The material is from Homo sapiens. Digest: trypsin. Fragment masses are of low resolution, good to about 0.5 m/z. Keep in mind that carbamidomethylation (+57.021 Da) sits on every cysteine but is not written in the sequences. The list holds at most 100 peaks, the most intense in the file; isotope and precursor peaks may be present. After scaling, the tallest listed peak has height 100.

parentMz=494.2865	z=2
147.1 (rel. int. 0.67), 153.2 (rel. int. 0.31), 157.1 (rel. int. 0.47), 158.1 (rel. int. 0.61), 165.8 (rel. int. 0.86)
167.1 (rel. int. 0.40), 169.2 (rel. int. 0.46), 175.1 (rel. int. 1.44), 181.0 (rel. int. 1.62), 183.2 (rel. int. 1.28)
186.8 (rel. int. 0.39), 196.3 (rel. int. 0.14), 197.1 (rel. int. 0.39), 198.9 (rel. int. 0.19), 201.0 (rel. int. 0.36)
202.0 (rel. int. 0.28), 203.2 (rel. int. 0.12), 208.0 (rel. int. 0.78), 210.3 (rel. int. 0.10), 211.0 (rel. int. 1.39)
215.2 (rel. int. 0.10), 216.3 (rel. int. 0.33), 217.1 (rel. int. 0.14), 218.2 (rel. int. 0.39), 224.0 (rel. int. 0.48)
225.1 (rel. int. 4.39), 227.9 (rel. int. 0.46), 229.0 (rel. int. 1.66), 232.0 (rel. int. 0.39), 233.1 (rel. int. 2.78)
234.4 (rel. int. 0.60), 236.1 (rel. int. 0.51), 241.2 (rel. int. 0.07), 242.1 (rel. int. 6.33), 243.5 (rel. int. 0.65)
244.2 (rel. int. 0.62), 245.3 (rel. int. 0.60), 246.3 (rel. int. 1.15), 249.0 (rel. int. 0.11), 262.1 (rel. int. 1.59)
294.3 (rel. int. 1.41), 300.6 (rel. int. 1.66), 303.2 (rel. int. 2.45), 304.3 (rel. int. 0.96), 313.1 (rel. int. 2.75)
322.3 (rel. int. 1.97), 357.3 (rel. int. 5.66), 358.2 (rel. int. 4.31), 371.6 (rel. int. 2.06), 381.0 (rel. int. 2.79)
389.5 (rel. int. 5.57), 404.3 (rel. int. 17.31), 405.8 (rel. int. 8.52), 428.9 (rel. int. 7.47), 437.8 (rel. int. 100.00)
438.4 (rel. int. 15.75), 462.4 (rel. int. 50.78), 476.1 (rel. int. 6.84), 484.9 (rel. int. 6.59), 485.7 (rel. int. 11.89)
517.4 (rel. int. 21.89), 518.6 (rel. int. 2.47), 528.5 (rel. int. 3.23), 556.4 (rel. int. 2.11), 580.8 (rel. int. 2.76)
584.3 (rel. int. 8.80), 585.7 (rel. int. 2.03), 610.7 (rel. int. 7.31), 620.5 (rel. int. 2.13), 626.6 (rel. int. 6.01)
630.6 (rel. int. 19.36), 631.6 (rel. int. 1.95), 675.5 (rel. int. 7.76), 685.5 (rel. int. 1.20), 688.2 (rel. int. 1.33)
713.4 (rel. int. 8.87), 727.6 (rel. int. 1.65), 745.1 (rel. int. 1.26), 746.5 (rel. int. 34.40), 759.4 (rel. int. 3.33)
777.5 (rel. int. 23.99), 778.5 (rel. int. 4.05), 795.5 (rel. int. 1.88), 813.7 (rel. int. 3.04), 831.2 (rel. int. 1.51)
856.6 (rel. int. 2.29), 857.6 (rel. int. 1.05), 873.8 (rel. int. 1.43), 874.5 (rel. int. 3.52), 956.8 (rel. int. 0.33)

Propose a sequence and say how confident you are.
LPM(+15.99)ILTQR
Probability: 99%
Other possibilities: none in contention

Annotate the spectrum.
437.8 y7^2+ | 777.5 y6 | 517.4 y4 | 630.6 y5 | 404.3 y3 | 485.7 parent-H2O^2+ | 584.3 b5 | 389.5 y6^2+ | 778.5 y6 isotope | 874.5 y7 | 759.4 y6-H2O | 813.7 b7 | 518.6 y4 isotope | 303.2 y2 | 856.6 y7-H2O | 556.4 a5 | 631.6 y5 isotope | 857.6 y7-H2O isotope

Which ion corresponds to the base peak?
The ion y7^2+ accounts for m/z 437.8: the last 7 residues (PMILTQR), charge 2+.

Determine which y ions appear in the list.
y2, y3, y4, y5, y6 and y7.